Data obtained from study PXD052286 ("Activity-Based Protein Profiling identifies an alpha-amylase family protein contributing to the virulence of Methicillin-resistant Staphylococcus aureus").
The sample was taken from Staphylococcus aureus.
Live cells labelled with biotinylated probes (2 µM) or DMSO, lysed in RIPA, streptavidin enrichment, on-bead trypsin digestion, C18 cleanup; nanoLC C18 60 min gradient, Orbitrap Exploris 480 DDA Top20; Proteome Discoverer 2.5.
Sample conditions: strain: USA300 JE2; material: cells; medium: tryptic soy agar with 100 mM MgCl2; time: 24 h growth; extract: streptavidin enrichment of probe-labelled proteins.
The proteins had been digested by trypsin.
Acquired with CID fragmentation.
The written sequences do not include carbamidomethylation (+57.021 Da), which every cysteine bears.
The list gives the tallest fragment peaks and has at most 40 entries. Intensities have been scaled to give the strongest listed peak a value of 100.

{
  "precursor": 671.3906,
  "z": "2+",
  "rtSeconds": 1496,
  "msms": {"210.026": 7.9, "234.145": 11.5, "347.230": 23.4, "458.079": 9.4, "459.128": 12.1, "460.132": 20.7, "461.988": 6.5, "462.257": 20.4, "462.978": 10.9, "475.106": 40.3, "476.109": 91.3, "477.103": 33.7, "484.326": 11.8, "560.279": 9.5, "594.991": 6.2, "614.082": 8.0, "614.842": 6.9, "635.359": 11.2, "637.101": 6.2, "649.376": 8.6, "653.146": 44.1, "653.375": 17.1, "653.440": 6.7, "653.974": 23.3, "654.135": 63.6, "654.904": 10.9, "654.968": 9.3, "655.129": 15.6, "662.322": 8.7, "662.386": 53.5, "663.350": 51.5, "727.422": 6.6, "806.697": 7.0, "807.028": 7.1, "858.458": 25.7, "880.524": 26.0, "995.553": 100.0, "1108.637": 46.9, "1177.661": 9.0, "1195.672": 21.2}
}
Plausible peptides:
#1 LTLRPVAEDLSK - 99%
Molecular formula: C59H104N16O19; Error: +0.2 ppm; Cleavages seen: 5 of 11; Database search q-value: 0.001; Precursor neutral mass: 1340.767 Da
Annotated peaks:
  234.145 y2
  347.230 y3
  462.257 y4
  858.458 y8
  484.326 b4
  880.524 b8
  995.553 b9
  1108.637 b10
  1195.672 b11
  1177.661 b11-H2O
  662.386 precursor-H2O²⁺